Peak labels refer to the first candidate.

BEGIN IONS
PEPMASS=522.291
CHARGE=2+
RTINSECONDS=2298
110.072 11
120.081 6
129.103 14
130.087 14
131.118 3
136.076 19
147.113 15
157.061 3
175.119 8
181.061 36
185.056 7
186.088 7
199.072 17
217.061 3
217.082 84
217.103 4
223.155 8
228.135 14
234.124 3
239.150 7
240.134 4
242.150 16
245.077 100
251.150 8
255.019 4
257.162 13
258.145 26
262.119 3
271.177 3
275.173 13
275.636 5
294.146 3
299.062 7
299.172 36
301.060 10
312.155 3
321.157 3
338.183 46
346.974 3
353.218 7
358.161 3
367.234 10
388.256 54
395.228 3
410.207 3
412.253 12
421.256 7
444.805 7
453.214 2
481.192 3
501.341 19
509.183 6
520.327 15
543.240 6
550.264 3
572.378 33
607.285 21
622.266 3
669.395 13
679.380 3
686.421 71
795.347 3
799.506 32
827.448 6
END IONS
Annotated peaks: 147.113 [y1] | 275.173 [y2] | 388.256 [y3] | 501.341 [y4] | 572.378 [y5] | 686.421 [y6] | 799.506 [y7] | 245.077 [b2] | 358.161 [b3] | 543.240 [b5] | 129.103 [y1-H2O] | 130.087 [y1-NH3] | 257.162 [y2-H2O] | 258.145 [y2-NH3] | 669.395 [y6-NH3] | 217.082 [a2] | 186.088 [internal NA] | 228.135 [internal IN] | 242.150 [internal LQ] | 299.172 [internal INA]
Peptide call: DEINAILQK
Reliability: firm, 99%
Mods: none
Matched intensity: 63%
Cleavages seen: 7 of 8
Protein: Methionine synthase (MTR, Q99707)
Protein positions: 20-28
Measured neutral mass: 1042.567 Da
Order not shown by the fragments: D1-E2

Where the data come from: The sample material stems from Homo sapiens. The sample was digested using trypsin. Fragmentation = HCD.